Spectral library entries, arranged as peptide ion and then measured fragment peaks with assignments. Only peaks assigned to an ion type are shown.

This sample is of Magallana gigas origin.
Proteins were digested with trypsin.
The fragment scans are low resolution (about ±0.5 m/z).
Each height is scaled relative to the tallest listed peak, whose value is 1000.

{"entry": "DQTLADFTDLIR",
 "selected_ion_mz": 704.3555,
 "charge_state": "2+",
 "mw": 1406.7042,
 "mz_array": [244.2, 288.3, 327.3, 345.3, 401.4, 440.3, 458.3, 511.3, 516.4, 529.3, 617.4, 618.5, 626.3, 627.3, 628.4, 644.4, 695.4, 764.6, 791.4, 861.5, 879.5, 880.6, 892.5, 932.5, 950.5, 951.5, 1063.6, 1064.6, 1120.5, 1164.7, 1165.7, 1215.6, 1233.6, 1234.6],
 "intensity_array": [75, 55, 147, 75, 46, 199, 67, 107, 121, 119, 193, 43, 60, 110, 56, 108, 1000, 206, 73, 38, 501, 76, 64, 40, 844, 145, 231, 58, 58, 274, 57, 48, 136, 62],
 "annotation": ["b2", "y2", "b3-H2O", "b3", "y3", "b4-H2O", "b4", "b5-H2O", "y4", "b5", "y5", "y5+i", "b6-H2O", "b6-NH3", "b6-NH3+i", "b6", "precursor-H2O^2", "y6", "b7", "y7-H2O", "y7", "y7+i", "b8", "y8-H2O", "y8", "y8+i", "y9", "y9+i", "b10", "y10", "y10+i", "b11-H2O", "b11", "b11+i"]}
Probability correct: 90%

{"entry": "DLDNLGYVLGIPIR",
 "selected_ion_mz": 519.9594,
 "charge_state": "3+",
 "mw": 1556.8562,
 "mz_array": [201.1, 229.1, 334.9, 384.4, 385.4, 386.4, 445.9, 458.3, 498.4, 499.5, 502.4, 530.9, 555.4, 556.4, 587.4, 665.5, 668.5, 669.5, 791.4, 792.3, 873.4, 874.5, 890.4, 891.5, 1060.5, 1061.5],
 "intensity_array": [32, 40, 123, 32, 415, 56, 156, 22, 169, 32, 1000, 86, 964, 193, 346, 112, 167, 58, 105, 20, 64, 12, 343, 112, 81, 39],
 "annotation": ["a2", "b2", "y6^2", "y7^2", "y3", "y3+i", "b8^2", "b4", "y4", "y4+i", "b9^2", "b10^2", "y5", "y5+i", "b11^2", "y12^2", "y6", "y6+i", "b7", "b7+i", "b8-NH3", "b8-NH3+i", "b8", "b8+i", "b10", "b10+i"]}
Probability correct: 99%

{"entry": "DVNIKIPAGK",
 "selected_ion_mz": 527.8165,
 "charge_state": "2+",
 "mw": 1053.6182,
 "mz_array": [187.1, 204.1, 215.1, 329.3, 354.3, 372.3, 373.3, 414.3, 420.9, 442.2, 470.5, 485.4, 486.4, 519.0, 613.4, 614.4, 683.4, 684.4, 726.5, 727.5, 823.5, 840.5, 841.6, 851.4, 908.6],
 "intensity_array": [219, 79, 154, 330, 69, 418, 79, 163, 907, 198, 716, 419, 82, 1000, 788, 179, 276, 99, 267, 133, 85, 317, 115, 113, 87],
 "annotation": ["a2 or y2-NH3", "y2", "b2", "b3", "y4-H2O", "y4", "y4+i", "a4", "y8^2", "b4", "y9^2", "y5", "y5+i", "precursor-H2O^2", "y6", "y6+i", "b6", "b6+i", "y7", "y7+i", "y8-NH3 or a8", "y8", "y8+i", "b8", "b9"]}
Probability correct: 99%

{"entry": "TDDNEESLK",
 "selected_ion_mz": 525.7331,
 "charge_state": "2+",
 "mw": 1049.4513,
 "mz_array": [189.1, 217.1, 260.3, 347.4, 446.3, 476.3, 477.2, 516.9, 558.2, 575.2, 605.3, 606.4, 719.4, 720.4, 834.4, 835.4, 949.4],
 "intensity_array": [47, 122, 36, 115, 37, 132, 40, 1000, 32, 50, 72, 30, 93, 26, 534, 206, 40],
 "annotation": ["a2", "b2", "y2", "y3", "b4", "y4", "y4+i", "precursor-H2O^2", "b5-NH3", "b5", "y5", "y5+i", "y6", "y6+i", "y7", "y7+i", "y8"]}
Probability correct: 99%